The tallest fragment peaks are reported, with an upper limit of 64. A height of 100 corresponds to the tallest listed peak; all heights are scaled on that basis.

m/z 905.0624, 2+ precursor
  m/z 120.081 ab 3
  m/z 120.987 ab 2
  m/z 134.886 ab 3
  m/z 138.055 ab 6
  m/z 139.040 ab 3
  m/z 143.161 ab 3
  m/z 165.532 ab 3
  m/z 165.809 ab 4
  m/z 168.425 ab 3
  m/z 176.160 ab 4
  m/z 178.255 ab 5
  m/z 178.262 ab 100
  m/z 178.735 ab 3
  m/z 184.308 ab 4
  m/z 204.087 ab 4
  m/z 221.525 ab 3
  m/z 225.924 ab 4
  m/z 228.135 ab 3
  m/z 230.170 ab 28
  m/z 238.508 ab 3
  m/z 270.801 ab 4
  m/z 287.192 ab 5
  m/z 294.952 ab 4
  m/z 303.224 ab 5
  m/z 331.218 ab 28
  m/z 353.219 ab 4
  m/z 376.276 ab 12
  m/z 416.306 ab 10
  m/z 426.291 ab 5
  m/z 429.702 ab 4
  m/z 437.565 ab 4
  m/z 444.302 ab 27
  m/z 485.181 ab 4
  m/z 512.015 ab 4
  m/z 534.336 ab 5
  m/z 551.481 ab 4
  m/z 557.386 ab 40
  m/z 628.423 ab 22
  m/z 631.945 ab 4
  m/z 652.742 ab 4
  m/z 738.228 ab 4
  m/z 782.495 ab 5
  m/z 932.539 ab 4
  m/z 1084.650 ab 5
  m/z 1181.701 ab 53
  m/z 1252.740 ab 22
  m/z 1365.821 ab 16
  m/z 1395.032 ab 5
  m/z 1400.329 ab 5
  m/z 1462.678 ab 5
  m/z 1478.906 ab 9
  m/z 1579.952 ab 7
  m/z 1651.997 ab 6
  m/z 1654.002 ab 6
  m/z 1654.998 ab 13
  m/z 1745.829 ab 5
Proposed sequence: [+229.1629]-TILAPGVVSILNINR
Reliability: 90%
Molecular formula: C79[13C]4H146N21[15N]O22; Calculated mass: 1808.1087 Da; Precursor mass error: +0.9 ppm; Share of listed intensity explained: 51%; From protein: Kinesin-like protein KIF11 (LOC113839111, A0A9J7HDL4); Species: Cricetulus griseus; Precursor neutral mass: 1808.110 Da
Peak identities: [(1181.70, "y(11)"), (557.39, "b(3)"), (230.17, "intact tag"), (331.22, "b(1)"), (444.30, "b(2)"), (1252.74, "y(12)"), (628.42, "b(4)"), (1365.82, "y(13)"), (416.31, "a(2)"), (1478.91, "y(14)"), (426.29, "b(2)-H2O"), (303.22, "a(1)"), (1084.65, "y(10)"), (782.50, "b(6)"), (353.22, "internal-PGVV"), (228.14, "internal-LN")]

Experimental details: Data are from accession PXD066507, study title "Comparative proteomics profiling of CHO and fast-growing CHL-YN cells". The specimen is from Cricetulus griseus. Sample details: tmt channels: CHO-K1-IgG cells, CHL-YN-IgG cells, lung tissue (triplicates); fraction: 23. enzyme=trypsin. Instrument: Orbitrap Fusion Lumos; fragmentation: HCD.